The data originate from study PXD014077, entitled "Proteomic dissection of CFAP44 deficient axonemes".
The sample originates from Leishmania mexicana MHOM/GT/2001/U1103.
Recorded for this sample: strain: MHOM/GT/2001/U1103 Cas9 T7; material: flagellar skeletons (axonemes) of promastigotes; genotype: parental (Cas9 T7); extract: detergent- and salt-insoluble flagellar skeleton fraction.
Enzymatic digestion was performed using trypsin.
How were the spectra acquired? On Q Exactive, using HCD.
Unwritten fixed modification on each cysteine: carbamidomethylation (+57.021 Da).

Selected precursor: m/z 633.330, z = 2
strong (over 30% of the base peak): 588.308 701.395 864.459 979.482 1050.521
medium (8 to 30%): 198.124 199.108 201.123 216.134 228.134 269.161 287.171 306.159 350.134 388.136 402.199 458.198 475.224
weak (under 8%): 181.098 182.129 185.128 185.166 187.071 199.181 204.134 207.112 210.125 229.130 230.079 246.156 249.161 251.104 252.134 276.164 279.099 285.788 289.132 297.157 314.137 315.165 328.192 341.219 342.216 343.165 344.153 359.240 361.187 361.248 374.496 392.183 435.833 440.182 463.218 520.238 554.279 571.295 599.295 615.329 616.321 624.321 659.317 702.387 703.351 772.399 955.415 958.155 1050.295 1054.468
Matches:
- SKADYLLNGER (confidence 99%)
PTMs: none; Molecular formula: C54H88N16O19; Monoisotopic mass: 1264.6412 Da; Share of listed intensity explained: 74%; Backbone bonds with an ion: 7 of 10; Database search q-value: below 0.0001; Protein: Dynein regulatory complex protein 1 C-terminal domain-containing protein (LMXM_36_6590, E9AU95); Neutral mass: 1264.645 Da; Order not fixed by the main ion series: S1-K2, G9-R11
What each peak is: y9 1050.521 | y7 864.459 | y8 979.482 | y5 588.308 | y6 701.395 | b2 216.134 | y4-NH3 458.198 | y4 475.224 | int(LN) 228.134 | b3-H2O 269.161 | int(ADY) 350.134 | b3 287.171 | b2-H2O 198.124 | b2-NH3 199.108 | b4 402.199 | y3 361.187 | y3-NH3 344.153 | int(LLN) 341.219 | int(ADYL) 463.218 | int(DYL) 392.183 | int(DY) 279.099 | p-H2O++ 624.321 | int(DY-CO) 251.104 | int(AD) 187.071 | int(KAD) 315.165